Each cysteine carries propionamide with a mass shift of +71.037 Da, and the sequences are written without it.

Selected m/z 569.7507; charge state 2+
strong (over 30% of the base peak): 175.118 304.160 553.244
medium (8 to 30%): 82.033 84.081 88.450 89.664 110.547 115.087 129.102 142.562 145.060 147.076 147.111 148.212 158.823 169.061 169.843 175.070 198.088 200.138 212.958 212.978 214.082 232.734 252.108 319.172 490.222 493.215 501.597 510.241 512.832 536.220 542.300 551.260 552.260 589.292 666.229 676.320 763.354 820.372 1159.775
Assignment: SSGSGSSVADER - confident
Modified residues: none; Chemical formula: C42H71N15O22; Monoisotopic mass: 1137.4898 Da; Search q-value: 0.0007; Taxon: Bos taurus; Precursor neutral mass: 1137.487 Da; Residues the ladder does not order: G3-S4, A9-D10
Matched peaks:
y1: 175.118
y2: 304.160
y8: 820.372
b3-H2O: 214.082
b2: 175.070
a2: 147.076
y4: 490.222
y7: 763.354
y6: 676.320
y5: 589.292

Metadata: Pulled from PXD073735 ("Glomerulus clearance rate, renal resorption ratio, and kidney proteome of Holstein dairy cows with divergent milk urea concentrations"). The sample was taken from Bos taurus. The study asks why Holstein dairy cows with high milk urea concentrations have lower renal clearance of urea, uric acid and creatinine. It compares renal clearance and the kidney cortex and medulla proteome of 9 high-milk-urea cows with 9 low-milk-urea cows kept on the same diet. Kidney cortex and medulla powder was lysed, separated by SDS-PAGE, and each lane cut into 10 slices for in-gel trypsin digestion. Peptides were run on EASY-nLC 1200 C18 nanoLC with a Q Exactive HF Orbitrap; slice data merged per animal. The sample: strain: German Holstein; material: kidney cortex and medulla; medium: total mixed ration, 15% crude protein. The proteins underwent trypsin digestion. The instrument used was Q Exactive HF.